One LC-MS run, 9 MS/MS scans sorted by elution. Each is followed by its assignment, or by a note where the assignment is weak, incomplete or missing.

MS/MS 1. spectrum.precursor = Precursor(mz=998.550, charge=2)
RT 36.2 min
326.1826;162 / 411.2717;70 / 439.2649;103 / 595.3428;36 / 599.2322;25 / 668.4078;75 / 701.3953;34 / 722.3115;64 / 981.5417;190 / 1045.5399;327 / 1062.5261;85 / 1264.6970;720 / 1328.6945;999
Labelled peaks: 722.3115 = y6; 1045.5399 = y9; 1328.6945 = y12; 668.4078 = b6; 981.5417 = y9-CH4SO; 1264.6970 = y12-CH4SO
Peptide matches:
#1 TKPLDIPSVPILPM(ox)DTSR (prob. 60%)

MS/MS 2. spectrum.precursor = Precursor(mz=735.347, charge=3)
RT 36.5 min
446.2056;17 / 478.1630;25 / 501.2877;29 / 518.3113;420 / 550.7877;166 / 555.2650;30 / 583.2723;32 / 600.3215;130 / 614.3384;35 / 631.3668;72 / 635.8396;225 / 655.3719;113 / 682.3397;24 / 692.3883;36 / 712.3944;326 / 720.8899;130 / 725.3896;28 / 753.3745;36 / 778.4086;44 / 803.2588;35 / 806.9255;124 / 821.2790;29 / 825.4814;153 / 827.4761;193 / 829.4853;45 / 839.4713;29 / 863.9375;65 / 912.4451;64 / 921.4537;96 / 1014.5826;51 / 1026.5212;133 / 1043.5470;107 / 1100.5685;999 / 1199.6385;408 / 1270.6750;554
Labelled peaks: 1043.5470 = y10; 1100.5685 = y11; 550.7877 = y11 2+; 1199.6385 = y12; 600.3215 = y12 2+; 1026.5212 = y10-NH3
Peptide matches:
#1 DEREAM(ox)EAGVGNIAIDGSEPK (prob. 60%)

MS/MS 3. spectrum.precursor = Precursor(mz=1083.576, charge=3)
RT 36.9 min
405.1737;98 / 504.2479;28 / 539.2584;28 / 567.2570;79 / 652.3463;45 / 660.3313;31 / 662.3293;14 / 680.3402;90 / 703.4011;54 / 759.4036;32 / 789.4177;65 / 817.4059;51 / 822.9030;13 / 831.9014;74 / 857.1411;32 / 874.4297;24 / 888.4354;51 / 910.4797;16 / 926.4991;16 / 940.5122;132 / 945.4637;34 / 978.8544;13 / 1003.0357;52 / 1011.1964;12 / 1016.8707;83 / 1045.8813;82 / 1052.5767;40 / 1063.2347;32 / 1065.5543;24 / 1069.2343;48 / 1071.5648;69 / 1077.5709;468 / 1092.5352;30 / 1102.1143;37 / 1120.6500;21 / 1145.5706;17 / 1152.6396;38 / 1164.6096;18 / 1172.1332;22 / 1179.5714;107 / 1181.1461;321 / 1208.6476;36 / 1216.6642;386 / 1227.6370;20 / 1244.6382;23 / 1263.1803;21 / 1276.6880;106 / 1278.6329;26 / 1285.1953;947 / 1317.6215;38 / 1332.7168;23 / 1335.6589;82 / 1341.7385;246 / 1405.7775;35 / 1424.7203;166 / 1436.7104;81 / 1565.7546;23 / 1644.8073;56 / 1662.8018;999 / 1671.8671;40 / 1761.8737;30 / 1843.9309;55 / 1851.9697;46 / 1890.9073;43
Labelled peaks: 1120.6500 = y10; 1405.7775 = y12; 703.4011 = y12 2+; 789.4177 = y14 2+; 910.4797 = y16 2+; 1003.0357 = y18 2+; 1052.5767 = y19 2+; 1102.1143 = y20 2+; 1152.6396 = y21 2+; 1181.1461 = y22 2+; 1216.6642 = y23 2+; 1285.1953 = y24 2+; 1341.7385 = y25 2+; 1016.8707 = y29 3+; 1045.8813 = y30 3+; 567.2570 = b6; 680.3402 = b7; 817.4059 = b8; 888.4354 = b9; 945.4637 = b10; 1145.5706 = b12; 1244.6382 = b13; 1671.8671 = b17; 1843.9309 = b19; 1424.7203 = b28 2+; 1172.1332 = y22-H2O 2+; 1276.6880 = y24-NH3 2+; 1332.7168 = y25-H2O 2+; 662.3293 = b7-H2O; 539.2584 = a6; 652.3463 = a7; 1077.5709 = precursor-H2O 3+
Peptide matches:
#1 LSGGDHIHAGTVVGKLEGDRESTLGFVDLLR (prob. 90%)
Molecular formula: C141H230N42O46; Calculated monoisotopic mass: 3247.6949 Da; Bonds covered: 15 of 30
Probable second peptide in the scan: FQEVPETGVSFADVAGADQAK, 2+, precursor 1083.53. Ions: 504.2479 = b4; 660.3313 = y7; 759.4036 = y8; 874.4297 = y9; 1092.5352 = y11; 1179.5714 = y12; 1278.6329 = y13; 1335.6589 = y14; 1436.7104 = y15; 1565.7546 = y16; 1662.8018 = y17; 1761.8737 = y18; 1890.9073 = y19

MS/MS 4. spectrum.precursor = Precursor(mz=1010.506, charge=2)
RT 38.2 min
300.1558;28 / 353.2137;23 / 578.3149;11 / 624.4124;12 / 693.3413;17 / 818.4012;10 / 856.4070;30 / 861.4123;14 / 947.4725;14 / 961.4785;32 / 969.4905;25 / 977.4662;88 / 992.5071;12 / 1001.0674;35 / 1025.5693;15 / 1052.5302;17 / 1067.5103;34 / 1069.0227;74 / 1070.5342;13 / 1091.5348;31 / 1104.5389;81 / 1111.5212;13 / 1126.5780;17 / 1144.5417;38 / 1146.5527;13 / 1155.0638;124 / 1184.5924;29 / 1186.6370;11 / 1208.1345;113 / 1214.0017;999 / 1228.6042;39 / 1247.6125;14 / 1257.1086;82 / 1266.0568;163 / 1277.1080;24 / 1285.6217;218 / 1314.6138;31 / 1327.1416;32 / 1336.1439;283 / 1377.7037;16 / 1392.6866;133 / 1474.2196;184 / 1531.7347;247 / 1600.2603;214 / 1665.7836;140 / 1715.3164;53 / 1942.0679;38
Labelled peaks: no ion series assigned
Peptide matches: no confident match

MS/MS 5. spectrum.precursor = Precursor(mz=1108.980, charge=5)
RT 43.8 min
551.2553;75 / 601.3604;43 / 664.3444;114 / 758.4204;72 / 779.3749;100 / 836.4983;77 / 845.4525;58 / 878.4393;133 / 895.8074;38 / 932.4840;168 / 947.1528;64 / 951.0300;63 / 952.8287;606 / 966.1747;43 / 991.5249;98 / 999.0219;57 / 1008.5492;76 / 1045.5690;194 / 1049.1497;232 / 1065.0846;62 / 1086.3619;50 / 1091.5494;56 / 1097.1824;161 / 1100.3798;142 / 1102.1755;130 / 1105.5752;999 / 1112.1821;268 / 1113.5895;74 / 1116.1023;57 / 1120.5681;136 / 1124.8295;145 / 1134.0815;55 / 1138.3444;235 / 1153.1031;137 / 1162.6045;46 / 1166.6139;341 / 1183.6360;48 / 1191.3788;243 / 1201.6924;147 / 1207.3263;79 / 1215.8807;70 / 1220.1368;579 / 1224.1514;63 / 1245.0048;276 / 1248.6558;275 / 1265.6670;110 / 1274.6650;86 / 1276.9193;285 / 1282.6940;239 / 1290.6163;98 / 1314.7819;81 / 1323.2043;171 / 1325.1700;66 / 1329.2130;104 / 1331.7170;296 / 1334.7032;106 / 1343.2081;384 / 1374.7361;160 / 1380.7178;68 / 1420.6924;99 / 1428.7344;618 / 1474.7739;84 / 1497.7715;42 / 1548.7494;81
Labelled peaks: no ion series assigned
Peptide matches: not identified

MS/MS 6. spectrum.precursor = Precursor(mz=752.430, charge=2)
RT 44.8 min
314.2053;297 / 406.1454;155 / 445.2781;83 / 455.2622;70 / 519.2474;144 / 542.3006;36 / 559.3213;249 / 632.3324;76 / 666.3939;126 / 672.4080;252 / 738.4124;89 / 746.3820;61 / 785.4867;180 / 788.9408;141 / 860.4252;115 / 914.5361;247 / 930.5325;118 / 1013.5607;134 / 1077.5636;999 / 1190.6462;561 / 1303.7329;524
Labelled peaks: no ion series assigned
Peptide matches: no reliable match

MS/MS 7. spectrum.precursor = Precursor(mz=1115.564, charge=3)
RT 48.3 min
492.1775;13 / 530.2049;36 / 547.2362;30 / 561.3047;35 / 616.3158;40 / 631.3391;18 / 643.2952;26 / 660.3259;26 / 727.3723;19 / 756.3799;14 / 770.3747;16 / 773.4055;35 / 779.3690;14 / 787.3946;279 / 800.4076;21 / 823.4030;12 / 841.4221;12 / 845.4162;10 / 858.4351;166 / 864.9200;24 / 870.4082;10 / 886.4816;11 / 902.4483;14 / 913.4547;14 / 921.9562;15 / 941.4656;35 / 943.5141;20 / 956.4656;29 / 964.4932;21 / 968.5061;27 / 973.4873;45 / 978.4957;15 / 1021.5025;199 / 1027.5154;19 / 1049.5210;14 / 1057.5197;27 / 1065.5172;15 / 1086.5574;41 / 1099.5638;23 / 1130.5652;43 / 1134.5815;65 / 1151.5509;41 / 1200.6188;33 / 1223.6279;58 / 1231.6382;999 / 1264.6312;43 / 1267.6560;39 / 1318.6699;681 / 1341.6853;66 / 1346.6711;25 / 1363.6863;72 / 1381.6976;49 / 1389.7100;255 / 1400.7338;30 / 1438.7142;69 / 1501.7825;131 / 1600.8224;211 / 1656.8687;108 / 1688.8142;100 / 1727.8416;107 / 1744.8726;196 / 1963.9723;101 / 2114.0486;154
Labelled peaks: 561.3047 = y5; 787.3946 = y7; 858.4351 = y8; 1021.5025 = y9; 1134.5815 = y10; 1231.6382 = y11; 616.3158 = y11 2+; 1318.6699 = y12; 1389.7100 = y13; 1656.8687 = y16; 1963.9723 = y19; 1501.7825 = y29 2+; 547.2362 = b5; 660.3259 = b6; 773.4055 = b7; 902.4483 = b8; 973.4873 = b9; 1086.5574 = b10; 1223.6279 = b11; 1381.6976 = b13; 1438.7142 = b14; 1688.8142 = b16; 921.9562 = b18 2+; 978.4957 = b19 2+; 2114.0486 = b21; 1057.5197 = b21 2+; 770.3747 = y7-NH3; 530.2049 = b5-NH3; 643.2952 = b6-NH3; 756.3799 = b7-NH3; 956.4656 = b9-NH3; 1363.6863 = b13-H2O; 1727.8416 = b17-H2O; 864.9200 = b17-NH3 2+
Peptide matches:
#1 NPMGFLLEAIHSAGYSGPLASPLYAPESALDR (prob. 99%)
Molecular formula: C151H230N38O46S; Calculated monoisotopic mass: 3343.6547 Da; Bonds covered: 20 of 31

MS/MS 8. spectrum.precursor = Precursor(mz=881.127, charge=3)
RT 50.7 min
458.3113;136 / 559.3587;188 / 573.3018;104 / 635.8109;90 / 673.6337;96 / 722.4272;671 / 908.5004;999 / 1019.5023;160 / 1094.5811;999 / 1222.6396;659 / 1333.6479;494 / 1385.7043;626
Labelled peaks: 458.3113 = y4; 559.3587 = y5; 722.4272 = y6; 908.5004 = y7; 1094.5811 = y8; 1222.6396 = y9; 1385.7043 = y10
Peptide matches:
#1 GGALGPVNIAYSGVYQWWYTIGLR (prob. 90%)
Molecular formula: C126H181N31O32; Calculated monoisotopic mass: 2640.3489 Da; Bonds covered: 7 of 23

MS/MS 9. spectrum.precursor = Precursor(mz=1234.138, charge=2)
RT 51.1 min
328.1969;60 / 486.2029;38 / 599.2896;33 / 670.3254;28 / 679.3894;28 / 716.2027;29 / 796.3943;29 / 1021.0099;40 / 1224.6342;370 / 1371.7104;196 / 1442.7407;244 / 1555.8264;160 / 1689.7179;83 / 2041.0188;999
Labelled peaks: 1224.6342 = y10; 1371.7104 = y11; 1442.7407 = y12; 1555.8264 = y13; 2041.0188 = y18; 1021.0099 = y18 2+; 486.2029 = int PGAME; 599.2896 = int PGAMEL
Peptide matches:
#1 LDVVPGAMELAFPFYTLEDAIR (prob. 60%)

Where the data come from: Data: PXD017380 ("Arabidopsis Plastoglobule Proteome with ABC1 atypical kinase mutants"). Source organism: Arabidopsis thaliana. Experimental condition: strain: Col-0; time: 2.5 weeks growth; medium: soil, 16 hour photoperiod. Cleaved with trypsin. The measurements were made on Q Exactive.